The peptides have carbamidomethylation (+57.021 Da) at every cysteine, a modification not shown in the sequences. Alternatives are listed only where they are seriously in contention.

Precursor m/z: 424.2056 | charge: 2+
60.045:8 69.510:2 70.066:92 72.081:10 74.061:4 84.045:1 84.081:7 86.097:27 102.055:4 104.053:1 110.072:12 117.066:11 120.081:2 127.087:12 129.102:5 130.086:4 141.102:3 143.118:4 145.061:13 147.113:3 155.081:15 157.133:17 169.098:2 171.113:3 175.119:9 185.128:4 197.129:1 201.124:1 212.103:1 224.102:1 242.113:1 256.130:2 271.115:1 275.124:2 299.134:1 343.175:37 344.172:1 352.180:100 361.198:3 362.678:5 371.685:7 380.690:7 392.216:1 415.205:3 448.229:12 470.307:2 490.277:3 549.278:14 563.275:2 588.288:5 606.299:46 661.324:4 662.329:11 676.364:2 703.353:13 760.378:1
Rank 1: SGPGTSWR
ID confidence: 0.99
Close rivals: none in contention
Molecular formula: C36H54N12O12
Calculated mass: 846.3984 Da
Error: -2.1 ppm
Bonds covered: 7 of 7
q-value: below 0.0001
Source protein: Ligand-binding protein SH3 (EHO51_15235, A0A3G8M7L2)
Peaks accounted for:
m/z 352.180: y6^2+
m/z 70.066: imm. P
m/z 606.299: y5
m/z 343.175: y6-H2O^2+
m/z 155.081: internal GP
m/z 549.278: y4
m/z 145.061: b2
m/z 703.353: y6
m/z 448.229: y3
m/z 127.087: internal GP-CO
m/z 117.066: a2
m/z 175.119: y1
m/z 60.045: a1
m/z 371.685: y7-H2O^2+
m/z 380.690: y7^2+
m/z 588.288: y5-H2O
m/z 74.061: imm. T
m/z 361.198: y2
m/z 415.205: parent-H2O^2+
m/z 256.130: internal PGT
m/z 212.103: internal GPG
m/z 299.134: b4
m/z 760.378: y7
m/z 344.172: y2-NH3
m/z 224.102: b3-H2O
m/z 242.113: b3

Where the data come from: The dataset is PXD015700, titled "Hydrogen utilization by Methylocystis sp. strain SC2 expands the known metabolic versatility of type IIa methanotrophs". The origin of the sample is Methylocystis hydrogenophila. Proteins were subjected to digestion with trypsin. Data acquired on Q Exactive.